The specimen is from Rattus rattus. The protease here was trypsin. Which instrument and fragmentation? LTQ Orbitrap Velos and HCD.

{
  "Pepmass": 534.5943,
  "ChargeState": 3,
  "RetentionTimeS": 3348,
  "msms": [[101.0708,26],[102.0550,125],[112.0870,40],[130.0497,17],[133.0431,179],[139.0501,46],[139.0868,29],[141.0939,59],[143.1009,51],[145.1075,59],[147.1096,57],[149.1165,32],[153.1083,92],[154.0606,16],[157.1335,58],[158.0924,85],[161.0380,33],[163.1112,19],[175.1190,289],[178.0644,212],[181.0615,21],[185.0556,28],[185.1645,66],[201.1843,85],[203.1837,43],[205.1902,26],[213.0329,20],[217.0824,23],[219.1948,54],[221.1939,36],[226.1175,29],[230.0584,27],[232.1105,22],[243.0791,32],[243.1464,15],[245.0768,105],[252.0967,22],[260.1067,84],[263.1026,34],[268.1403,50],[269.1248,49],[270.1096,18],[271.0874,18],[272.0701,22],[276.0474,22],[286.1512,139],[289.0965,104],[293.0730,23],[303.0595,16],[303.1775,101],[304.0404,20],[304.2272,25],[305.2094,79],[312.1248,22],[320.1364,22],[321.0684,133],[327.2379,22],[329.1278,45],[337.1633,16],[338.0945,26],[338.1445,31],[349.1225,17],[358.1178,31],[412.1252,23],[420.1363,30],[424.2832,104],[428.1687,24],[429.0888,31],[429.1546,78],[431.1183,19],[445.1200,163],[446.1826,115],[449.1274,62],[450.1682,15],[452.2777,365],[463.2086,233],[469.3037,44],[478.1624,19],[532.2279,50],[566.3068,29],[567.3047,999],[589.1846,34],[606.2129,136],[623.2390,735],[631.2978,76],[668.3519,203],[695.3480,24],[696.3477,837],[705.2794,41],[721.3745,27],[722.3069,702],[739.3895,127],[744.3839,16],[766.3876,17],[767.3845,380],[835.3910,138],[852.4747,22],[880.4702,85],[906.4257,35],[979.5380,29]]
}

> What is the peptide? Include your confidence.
{"[iTRAQ8plex]-FDEAIVC[Carbamidomethyl]C[Carbamidomethyl]QR": "very high"}

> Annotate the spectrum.
567.3047 [b2], 696.3477 [b3], 623.2390 [y4], 722.3069 [y5], 767.3845 [b4], 452.2777 [b1], 175.1190 [y1], 463.2086 [y3], 668.3519 [a3], 133.0431 [imm. C(cam)], 286.1512 [y2-NH3], 835.3910 [y6], 606.2129 [y4-NH3], 321.0684 [internal C[Carbamidomethyl]C[Carbamidomethyl]], 739.3895 [a4], 102.0550 [imm. E], 446.1826 [y3-NH3], 245.0768 [internal DE], 424.2832 [a1], 289.0965 [internal C[Carbamidomethyl]Q], 303.1775 [y2], 880.4702 [b5], 158.0924 [y1-NH3], 260.1067 [internal VC[Carbamidomethyl]], 305.2094 [tag ion], 449.1274 [internal C[Carbamidomethyl]C[Carbamidomethyl]Q], 705.2794 [y5-NH3], 112.0870 [imm. R-NH3], 906.4257 [y7], 420.1363 [internal VC[Carbamidomethyl]C[Carbamidomethyl]], 979.5380 [b6], 101.0708 [imm. Q], 217.0824 [internal DE-CO], 293.0730 [internal C[Carbamidomethyl]C[Carbamidomethyl]-CO], 232.1105 [y3 2+], 312.1248 [y4 2+], 852.4747 [a5]

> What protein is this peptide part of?
G-protein-signaling modulator 1 (Gpsm1, Q9R080, Rattus norvegicus), residues 122 to 131; it is shared, with other genes numbering 1.

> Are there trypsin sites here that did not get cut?
None were missed.